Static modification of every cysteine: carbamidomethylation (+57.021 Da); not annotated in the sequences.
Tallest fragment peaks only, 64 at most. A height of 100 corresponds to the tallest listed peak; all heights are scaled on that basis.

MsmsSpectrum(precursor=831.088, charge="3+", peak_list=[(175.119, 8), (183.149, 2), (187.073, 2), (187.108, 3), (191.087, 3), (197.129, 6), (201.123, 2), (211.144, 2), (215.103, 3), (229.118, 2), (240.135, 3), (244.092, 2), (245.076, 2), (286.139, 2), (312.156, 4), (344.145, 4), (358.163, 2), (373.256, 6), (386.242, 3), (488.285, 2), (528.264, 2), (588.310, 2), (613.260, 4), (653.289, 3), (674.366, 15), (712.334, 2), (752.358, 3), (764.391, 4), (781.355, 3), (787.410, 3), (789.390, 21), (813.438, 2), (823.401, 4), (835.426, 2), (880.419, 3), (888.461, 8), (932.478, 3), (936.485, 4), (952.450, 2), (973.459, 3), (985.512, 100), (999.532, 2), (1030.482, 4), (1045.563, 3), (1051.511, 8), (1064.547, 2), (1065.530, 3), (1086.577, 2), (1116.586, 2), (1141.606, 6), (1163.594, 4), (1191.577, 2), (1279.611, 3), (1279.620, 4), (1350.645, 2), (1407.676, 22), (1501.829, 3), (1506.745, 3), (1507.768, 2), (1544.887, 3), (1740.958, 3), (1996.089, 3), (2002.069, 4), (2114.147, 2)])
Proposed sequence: VDELAVHATDLDAGVPVDWDVVR, near certain
Chemical formula: C110H171N29O37 | Calculated monoisotopic mass: 2490.2391 Da | Intensity explained: 73% | Protein: Metal-dependent HD superfamily phosphohydrolase (SRIMR7_16130, A0ABY3Z0V7) | Precursor neutral mass: 2490.242 Da | Order not shown by the fragments: V1-D2, L4-A5, V6-H7, L11-D12
Peaks accounted for:
m/z 175.119: y1
m/z 187.073: int(DA)
m/z 187.108: a2
m/z 197.129: int(VP)
m/z 201.123: int(DL-CO)
m/z 215.103: b2
m/z 229.118: int(DL)
m/z 244.092: int(DAG)
m/z 245.076: int(DE)
m/z 312.156: int(PVD)
m/z 344.145: b3
m/z 358.163: int(DEL)
m/z 373.256: y3
m/z 488.285: y4
m/z 528.264: b5
m/z 613.260: int(PVDWD)
m/z 674.366: y5
m/z 712.334: int(PVDWDV)
m/z 764.391: b7
m/z 789.390: y6
m/z 835.426: b8
m/z 888.461: y7
m/z 936.485: b9
m/z 985.512: y8
m/z 1051.511: b10
m/z 1141.606: y10
m/z 1279.620: b12
m/z 1350.645: b13
m/z 1407.676: b14
m/z 1506.745: b15

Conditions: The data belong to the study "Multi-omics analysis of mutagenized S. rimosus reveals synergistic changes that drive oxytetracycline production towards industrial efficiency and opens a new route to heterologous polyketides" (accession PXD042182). Sampled organism(s): Streptomyces rimosus subsp. rimosus. Recorded for this sample: material: cells. Digestion protease: trypsin. The mass spectrometer used for acquisition was Q Exactive HF. The peak lists were processed by MaxQuant, which moves fragments of known charge to their 1+ m/z.